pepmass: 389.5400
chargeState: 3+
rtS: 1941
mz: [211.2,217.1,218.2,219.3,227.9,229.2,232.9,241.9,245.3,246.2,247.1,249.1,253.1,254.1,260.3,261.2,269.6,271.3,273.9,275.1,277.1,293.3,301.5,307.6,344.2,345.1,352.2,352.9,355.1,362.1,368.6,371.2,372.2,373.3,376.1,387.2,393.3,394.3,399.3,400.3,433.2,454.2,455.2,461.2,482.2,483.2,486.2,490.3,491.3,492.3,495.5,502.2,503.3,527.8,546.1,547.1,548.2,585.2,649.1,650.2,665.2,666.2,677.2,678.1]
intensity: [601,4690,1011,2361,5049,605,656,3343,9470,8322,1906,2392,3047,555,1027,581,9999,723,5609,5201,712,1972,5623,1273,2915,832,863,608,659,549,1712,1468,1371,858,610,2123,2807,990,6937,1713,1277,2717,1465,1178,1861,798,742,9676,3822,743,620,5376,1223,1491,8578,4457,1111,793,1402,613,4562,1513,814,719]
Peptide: LREM(+15.99)MPFVK [75%]; alternatively LREMM(+15.99)PFVK [10%]
Too few site-determining ions to place the modification firmly.
From protein: Ketol-acid reductoisomerase (NADP(+)) (ilvC, P37253) | Protein positions: 320-328
What each peak is (best match): y4 = 490.3, b3 = 399.3, b4^2 = 273.9, y4 M+1 = 491.3, y3 = 393.3, b3 M+1 = 400.3, a3 = 371.2, b7^2 = 461.2, y3 M+1 = 394.3, y2-NH3 = 229.2

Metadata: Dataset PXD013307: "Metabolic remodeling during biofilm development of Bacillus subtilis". The sample was sourced from Bacillus subtilis subsp. subtilis NCIB 3610 = ATCC 6051 = DSM 10. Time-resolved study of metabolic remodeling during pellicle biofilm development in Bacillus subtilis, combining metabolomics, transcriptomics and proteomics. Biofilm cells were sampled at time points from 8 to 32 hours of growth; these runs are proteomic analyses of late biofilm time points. Sample details: strain: NCIB 3610; material: pellicle biofilm cells; time: 32 h. Cleavage enzyme: trypsin. Spectra were acquired by HCD fragmentation. Expect fragment mass errors of up to 0.5 m/z.